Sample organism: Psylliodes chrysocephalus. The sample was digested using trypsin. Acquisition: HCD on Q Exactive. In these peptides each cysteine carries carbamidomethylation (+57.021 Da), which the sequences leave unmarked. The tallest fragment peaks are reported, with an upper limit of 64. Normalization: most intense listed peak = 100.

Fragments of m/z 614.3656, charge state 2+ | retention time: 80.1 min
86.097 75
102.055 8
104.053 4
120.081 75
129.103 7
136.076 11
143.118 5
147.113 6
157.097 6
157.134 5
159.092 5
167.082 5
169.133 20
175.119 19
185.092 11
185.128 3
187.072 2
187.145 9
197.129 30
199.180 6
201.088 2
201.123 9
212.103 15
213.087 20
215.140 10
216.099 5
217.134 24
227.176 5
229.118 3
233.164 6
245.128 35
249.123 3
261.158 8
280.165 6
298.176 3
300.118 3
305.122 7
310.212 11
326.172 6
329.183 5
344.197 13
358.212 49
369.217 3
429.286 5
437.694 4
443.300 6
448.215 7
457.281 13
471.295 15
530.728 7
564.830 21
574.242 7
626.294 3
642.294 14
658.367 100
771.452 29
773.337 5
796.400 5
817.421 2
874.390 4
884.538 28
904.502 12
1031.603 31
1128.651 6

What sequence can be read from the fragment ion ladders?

The precursor m/z of 614.3656 at charge 2+ translates to a neutral mass of 1226.717 Da.

y series (read from the C-terminus; start 19.018, water plus a proton):
y1 175.119: +156.101 = R
y? 658.367: +483.248 = an open gap
y? 771.452: +113.085 = L/I
y? 884.538: +113.086 = L/I
y? 1031.603: +147.065 = F
y? 1128.651: +97.048 = P
End of the y ladder to MH+: 99.07 = V

b fragments, read from the N-terminus, starting with one proton (1.007):
b2 197.129: +196.122 = perhaps P + V (order unknown)
b3 344.197: +147.068 = F
b4 457.281: +113.084 = L/I

Combined: VPFLL{483.248}R. These steps give only the mass of each gap. L is written for L/I.

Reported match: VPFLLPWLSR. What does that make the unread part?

- PWLS: calculated 483.248, observed 483.248
Total: 1226.718 Da calculated, 1226.717 Da from the precursor.

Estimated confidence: almost certain, 99%
What each peak is: 175.119 y_1 | 658.367 y_5 | 771.452 y_6 | 884.538 y_7 | 1031.603 y_8 | 1128.651 y_9 | 564.830 y_9²⁺ | 197.129 b_2 | 344.197 b_3 | 457.281 b_4 | 358.212 y_3-NH3 | 169.133 a_2 | 429.286 a_4 | 199.180 internal-LL-CO | 201.123 internal-LS | 217.134 internal-PF-CO | 227.176 internal-LL | 233.164 internal-FL-CO | 245.128 internal-PF | 261.158 internal-FL | 471.295 internal-PFLL | 86.097 imm L/I | 120.081 imm F | 159.092 imm W